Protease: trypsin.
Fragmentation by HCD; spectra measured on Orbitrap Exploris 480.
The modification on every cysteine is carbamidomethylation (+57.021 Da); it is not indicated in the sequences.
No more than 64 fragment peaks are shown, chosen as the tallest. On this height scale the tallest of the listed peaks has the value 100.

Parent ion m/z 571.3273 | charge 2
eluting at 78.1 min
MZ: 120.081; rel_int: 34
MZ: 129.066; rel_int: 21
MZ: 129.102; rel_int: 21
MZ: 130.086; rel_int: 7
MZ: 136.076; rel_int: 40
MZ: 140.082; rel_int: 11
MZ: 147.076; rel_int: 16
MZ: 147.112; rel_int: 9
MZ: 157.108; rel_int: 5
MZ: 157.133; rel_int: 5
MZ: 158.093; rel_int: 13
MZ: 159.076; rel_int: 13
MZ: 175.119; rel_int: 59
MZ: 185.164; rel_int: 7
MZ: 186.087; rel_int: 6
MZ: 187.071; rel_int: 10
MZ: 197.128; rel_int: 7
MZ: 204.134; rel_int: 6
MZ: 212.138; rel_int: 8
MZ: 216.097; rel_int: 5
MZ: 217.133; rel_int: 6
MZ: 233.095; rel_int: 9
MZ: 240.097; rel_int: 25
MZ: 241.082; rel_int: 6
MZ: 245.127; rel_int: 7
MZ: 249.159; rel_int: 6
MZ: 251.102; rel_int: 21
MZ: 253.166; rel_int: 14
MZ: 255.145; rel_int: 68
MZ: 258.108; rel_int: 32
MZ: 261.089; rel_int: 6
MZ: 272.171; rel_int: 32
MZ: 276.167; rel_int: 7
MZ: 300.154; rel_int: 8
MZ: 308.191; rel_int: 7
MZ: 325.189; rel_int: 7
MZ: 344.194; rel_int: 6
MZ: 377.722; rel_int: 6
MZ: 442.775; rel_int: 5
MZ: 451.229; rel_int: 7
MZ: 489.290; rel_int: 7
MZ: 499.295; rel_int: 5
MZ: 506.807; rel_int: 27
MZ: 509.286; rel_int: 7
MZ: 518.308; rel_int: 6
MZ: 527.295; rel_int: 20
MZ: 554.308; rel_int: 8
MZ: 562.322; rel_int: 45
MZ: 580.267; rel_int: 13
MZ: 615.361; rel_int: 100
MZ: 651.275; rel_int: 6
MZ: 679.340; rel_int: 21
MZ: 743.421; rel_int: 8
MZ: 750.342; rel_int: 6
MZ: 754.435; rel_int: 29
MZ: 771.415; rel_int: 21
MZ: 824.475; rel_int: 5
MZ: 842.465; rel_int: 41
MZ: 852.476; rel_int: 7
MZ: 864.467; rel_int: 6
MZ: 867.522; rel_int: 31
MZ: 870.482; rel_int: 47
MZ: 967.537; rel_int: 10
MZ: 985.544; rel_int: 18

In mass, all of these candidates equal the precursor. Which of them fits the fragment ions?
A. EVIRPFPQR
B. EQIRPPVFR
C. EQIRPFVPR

Option: C; peptide: EQIRPFVPR.

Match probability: 0.99
Labelled peaks: 120.081 -> immonium F; 157.108 -> y1-H2O; 158.093 -> y1-NH3; 175.119 -> y1; 197.128 -> int VP; 217.133 -> int PF-CO; 240.097 -> b2-H2O; 241.082 -> b2-NH3; 245.127 -> int PF; 255.145 -> y2-NH3; 258.108 -> b2; 272.171 -> y2; 344.194 -> int PFV; 377.722 -> y6-NH3 2+; 442.775 -> y7 2+; 499.295 -> a4; 506.807 -> y8 2+; 509.286 -> b4-H2O; 518.308 -> y4; 527.295 -> b4; 562.322 -> p-H2O 2+; 615.361 -> y5; 743.421 -> a6; 754.435 -> y6-NH3; 771.415 -> b6; 852.476 -> b7-H2O; 867.522 -> y7-NH3; 870.482 -> b7; 967.537 -> b8